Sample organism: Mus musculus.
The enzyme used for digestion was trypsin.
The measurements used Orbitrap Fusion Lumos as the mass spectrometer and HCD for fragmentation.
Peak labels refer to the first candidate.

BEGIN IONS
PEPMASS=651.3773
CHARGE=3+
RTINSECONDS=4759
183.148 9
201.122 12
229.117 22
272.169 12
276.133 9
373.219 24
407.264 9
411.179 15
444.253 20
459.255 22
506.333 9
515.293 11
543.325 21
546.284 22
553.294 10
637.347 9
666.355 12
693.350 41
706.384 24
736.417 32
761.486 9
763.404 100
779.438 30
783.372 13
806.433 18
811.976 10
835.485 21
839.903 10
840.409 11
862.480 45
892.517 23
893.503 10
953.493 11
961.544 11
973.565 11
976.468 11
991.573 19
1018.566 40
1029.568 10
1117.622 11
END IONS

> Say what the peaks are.
272.169 (y(2)), 373.219 (y(3)), 444.253 (y(4)), 543.325 (y(5)), 706.384 (y(6)), 763.404 (y(7)), 862.480 (y(8)), 961.544 (y(9)), 1018.566 (y(10)), 1117.622 (y(11)), 811.976 (y(16)^2), 229.117 (b(2)), 637.347 (b(6)), 736.417 (b(7)), 835.485 (b(8)), 991.573 (b(10)), 973.565 (b(10)-H2O), 201.122 (a(2)), 407.264 (int PPLV), 506.333 (int PPLVV)

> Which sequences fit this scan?
VETPPLVVVGVVGYVATPR
Chance of being right: 99%

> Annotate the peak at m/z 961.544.
The peak at m/z 961.544 is the ion y(9), which here means the last 9 residues (VVGYVATPR), charge 1+.

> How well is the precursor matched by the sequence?
Taking 651.3787 as the calculated m/z, the error equals -2.1 ppm.

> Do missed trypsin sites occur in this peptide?
Zero.